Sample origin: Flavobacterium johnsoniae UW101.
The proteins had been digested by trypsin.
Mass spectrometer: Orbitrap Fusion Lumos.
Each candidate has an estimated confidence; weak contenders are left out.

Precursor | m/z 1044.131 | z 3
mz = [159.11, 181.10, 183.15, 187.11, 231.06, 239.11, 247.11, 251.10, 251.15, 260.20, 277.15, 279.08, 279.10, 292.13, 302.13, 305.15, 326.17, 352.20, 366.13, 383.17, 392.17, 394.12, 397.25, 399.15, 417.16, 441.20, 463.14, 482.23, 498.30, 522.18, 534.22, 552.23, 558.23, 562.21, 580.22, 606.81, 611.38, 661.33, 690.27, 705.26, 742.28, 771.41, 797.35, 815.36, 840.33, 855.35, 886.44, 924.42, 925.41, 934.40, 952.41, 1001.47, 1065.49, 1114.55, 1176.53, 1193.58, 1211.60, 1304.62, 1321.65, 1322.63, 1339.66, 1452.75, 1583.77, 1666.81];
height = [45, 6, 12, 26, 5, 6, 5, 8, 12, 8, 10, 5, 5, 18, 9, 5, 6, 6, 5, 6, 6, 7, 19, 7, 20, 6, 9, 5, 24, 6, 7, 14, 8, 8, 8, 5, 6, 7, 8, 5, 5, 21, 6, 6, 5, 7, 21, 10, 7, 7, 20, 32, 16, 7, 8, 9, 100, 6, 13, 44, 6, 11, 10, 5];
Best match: SVDDYQFGGGAGM(+15.99)VM(+15.99)MIQPIDDC(+57.02)ITHLK
Estimated confidence: 80%
Other candidates: SVDDYQFGGGAGMVM(+15.99)M(+15.99)IQPIDDC(+57.02)ITHLK (10%); SVDDYQFGGGAGM(+15.99)VMM(+15.99)IQPIDDC(+57.02)ITHLK (10%)
These differ only in where the modification sits.
Measured neutral mass: 3129.371 Da
Assignments under the best match: a2 159.11; b2 187.11; DD internal 231.06; TH internal 239.11; M(+15.99)V internal 247.11; DY-CO internal 251.10; HL internal 251.15; y2 260.20; M(+15.99)M internal 279.08; DY internal 279.10; YQ internal 292.13; b3 302.13; PID internal 326.17; ITH internal 352.20; M(+15.99)MI internal 392.17; DDY internal 394.12; y3 397.25; b4-H2O 399.15; b4 417.16; PIDD internal 441.20; y4 498.30; DDYQ internal 522.18; a5 552.23; b5-H2O 562.21; b5 580.22; y5 611.38; y11-H2O++ 661.33; b6-H2O 690.27; y6 771.41; b7 855.35; y7 886.44; y8 1001.47; y9 1114.55; y10-H2O 1193.58; y10 1211.60; y11-H2O 1321.65; y11-NH3 1322.63; y11 1339.66; y12 1452.75; y13 1583.77